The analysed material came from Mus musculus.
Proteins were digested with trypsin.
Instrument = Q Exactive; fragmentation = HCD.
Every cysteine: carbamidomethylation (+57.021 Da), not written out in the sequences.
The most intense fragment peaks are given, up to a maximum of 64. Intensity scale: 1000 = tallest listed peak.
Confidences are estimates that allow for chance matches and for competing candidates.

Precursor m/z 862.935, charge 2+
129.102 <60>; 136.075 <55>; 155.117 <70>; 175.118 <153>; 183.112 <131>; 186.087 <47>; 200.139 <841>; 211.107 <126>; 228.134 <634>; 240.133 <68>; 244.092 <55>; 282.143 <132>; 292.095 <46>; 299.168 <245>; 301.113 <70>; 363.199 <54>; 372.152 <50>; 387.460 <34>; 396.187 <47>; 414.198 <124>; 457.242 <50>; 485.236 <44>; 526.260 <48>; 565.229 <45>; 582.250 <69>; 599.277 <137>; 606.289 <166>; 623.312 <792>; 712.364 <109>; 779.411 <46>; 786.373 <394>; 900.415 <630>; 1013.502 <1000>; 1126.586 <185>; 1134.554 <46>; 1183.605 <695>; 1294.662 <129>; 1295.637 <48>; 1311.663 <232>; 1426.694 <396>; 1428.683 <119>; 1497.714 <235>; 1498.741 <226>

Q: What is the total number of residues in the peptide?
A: Length: 15 residues.

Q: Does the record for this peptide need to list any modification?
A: Nope.

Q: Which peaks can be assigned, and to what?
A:
Y immonium 136.08
y1 175.12
QG internal 186.09
a2 200.14
b2-NH3 211.11
b2 228.13
DQ internal 244.09
b3-NH3 282.14
b3 299.17
DQG internal 301.11
y3 363.20
ADQG internal 372.15
b4-H2O 396.19
b4 414.20
y4 526.26
b6-NH3 582.25
b6 599.28
y5-NH3 606.29
y5 623.31
b7 712.36
y6 786.37
y7 900.42
y8 1013.50
y9 1126.59
y10 1183.61
y11 1311.66
y12 1426.69
y13 1497.71

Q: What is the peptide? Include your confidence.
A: NLADQGIINYPYSTR (almost certain, 99%)

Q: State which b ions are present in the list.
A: b2, b3, b4, b6 and b7.